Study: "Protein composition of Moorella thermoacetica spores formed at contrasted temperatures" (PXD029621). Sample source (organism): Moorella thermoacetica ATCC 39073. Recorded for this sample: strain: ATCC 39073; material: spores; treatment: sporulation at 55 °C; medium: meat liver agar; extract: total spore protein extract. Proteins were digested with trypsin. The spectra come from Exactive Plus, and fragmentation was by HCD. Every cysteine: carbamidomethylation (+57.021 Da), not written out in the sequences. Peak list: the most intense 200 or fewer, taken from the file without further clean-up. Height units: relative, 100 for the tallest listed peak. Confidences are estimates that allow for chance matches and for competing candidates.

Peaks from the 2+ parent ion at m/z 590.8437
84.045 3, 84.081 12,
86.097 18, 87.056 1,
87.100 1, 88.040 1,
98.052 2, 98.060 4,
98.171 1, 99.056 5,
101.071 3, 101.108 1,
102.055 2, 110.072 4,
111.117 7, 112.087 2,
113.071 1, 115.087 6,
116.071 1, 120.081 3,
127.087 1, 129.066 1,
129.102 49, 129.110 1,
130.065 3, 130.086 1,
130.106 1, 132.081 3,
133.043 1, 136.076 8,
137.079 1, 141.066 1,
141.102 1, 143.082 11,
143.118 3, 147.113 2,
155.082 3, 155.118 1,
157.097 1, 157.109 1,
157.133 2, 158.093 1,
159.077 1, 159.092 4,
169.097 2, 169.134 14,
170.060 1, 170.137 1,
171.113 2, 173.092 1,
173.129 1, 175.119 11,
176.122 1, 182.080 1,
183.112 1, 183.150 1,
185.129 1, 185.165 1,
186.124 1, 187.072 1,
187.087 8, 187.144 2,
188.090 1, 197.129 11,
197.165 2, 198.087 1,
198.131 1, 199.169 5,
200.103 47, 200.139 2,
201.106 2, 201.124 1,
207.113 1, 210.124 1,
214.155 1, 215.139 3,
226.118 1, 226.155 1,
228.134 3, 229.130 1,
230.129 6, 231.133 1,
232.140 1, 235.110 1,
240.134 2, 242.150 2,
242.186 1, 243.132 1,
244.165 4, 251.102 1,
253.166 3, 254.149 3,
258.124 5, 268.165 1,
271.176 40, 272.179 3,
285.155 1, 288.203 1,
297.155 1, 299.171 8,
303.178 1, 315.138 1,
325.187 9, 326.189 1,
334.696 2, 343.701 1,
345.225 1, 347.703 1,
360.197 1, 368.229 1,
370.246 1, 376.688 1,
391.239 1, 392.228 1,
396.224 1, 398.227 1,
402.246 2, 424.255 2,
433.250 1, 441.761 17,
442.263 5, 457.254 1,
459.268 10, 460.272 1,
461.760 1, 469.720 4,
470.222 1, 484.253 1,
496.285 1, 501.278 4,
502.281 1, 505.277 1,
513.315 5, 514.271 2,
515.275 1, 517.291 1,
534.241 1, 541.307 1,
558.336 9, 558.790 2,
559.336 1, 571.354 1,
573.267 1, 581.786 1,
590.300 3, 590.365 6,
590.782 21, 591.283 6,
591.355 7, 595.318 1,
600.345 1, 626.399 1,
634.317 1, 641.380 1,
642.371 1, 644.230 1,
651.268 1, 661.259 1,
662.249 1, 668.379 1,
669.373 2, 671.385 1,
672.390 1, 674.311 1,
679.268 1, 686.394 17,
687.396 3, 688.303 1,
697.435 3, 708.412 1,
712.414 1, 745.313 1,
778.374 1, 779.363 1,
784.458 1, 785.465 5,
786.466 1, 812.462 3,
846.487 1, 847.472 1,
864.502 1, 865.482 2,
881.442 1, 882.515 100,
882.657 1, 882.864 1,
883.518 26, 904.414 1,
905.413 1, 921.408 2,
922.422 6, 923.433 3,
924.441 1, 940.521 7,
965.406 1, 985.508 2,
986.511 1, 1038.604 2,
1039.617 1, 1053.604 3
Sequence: AAGVPVQVGGGIR
Confidence in the match: 99%
Mods: none
Formula: C51H89N17O15
Precursor error: +0.4 ppm
Share of listed intensity explained: 62%
Observed mass: 1179.673 Da
Order taken from the database: none
Interpreted peaks: 84.045 = imm Q-NH3 | 86.097 = imm L/I | 87.100 = imm L/I 13C | 101.071 = imm Q | 112.087 = imm R-NH3 | 115.087 = a2 | 129.066 = AG internal | 129.102 = GV-CO internal | 143.082 = b2 | 143.118 = GI-CO internal | 157.097 = GV internal | 157.109 = y1-H2O | 158.093 = y1-NH3 | 169.134 = VP-CO internal | 170.137 = VP-CO internal 13C | 171.113 = GI internal | 175.119 = y1 | 176.122 = y1 13C | 197.129 = VP internal | 198.131 = VP internal 13C | 200.103 = b3 | 200.139 = VQ-CO internal | 201.106 = b3 13C | 228.134 = VQ internal | 254.149 = GVP internal | 271.176 = y2-NH3 | 272.179 = y2-NH3 13C | 285.155 = QVG internal | 288.203 = y2 | 299.171 = b4 | 325.187 = PVQ internal | 326.189 = PVQ internal 13C | 343.701 = y7^2 | 345.225 = y3 | 368.229 = a5 | 396.224 = b5 | 402.246 = y4 | 424.255 = VPVQ internal | 433.250 = y9-NH3^2 | 441.761 = y9^2 | 442.263 = y9^2 13C | 459.268 = y5 | 460.272 = y5 13C | 541.307 = y6-NH3 | 558.336 = y6 | 559.336 = y6 13C | 669.373 = y7-NH3 | 686.394 = y7 | 687.396 = y7 13C | 785.465 = y8 | 786.466 = y8 13C | 865.482 = y9-NH3 | 882.515 = y9 | 883.518 = y9 13C | 1038.604 = y11
Probably mixed in: RLAAAGTAASDLAVPAASR (3+, m/z 590.33): 501.278 = y5 | 600.345 = y6 | 671.385 = y7 | 712.414 = b8 | 985.508 = b11